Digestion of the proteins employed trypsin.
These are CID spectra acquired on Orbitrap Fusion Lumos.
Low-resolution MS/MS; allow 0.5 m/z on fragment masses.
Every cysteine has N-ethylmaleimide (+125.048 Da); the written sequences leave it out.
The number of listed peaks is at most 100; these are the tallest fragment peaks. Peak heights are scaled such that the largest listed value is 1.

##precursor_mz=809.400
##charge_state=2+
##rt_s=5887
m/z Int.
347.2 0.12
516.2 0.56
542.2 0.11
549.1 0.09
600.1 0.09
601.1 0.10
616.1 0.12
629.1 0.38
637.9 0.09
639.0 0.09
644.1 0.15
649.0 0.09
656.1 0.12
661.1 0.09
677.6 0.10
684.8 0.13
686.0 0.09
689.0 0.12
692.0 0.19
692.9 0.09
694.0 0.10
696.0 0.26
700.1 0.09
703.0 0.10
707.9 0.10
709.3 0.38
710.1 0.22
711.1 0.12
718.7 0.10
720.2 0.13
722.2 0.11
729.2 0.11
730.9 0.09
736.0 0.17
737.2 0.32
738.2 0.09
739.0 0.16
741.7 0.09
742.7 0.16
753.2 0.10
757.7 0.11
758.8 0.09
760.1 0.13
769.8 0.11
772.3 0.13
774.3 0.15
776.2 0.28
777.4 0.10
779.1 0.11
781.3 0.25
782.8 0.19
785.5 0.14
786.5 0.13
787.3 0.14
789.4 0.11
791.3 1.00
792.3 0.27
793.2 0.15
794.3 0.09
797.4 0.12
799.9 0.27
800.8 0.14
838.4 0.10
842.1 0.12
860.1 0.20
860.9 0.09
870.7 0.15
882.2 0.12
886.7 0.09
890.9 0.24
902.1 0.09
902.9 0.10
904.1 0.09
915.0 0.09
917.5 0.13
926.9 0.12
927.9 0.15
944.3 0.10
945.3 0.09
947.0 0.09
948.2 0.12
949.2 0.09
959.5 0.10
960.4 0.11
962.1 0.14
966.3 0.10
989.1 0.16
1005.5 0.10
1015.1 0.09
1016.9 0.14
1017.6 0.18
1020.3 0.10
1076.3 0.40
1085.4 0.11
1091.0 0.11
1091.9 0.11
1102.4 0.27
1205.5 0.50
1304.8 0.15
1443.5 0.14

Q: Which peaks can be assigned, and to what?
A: 516.2 y3 | 629.1 y4 | 776.2 y5 | 962.1 y7 | 1076.3 y8 | 1205.5 y9 | 542.2 b5 | 656.1 b6 | 842.1 b8 | 989.1 b9 | 1102.4 b10 | 1443.5 b12 | 1085.4 b10-17 | 709.3 y11(2+) or b7-18

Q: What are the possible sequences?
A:
#1 AELVENADFICIR (prob. 0.99)

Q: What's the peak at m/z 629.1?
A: The identity of the m/z 629.1 peak is y4: the last 4 residues (ICIR), charge 1+.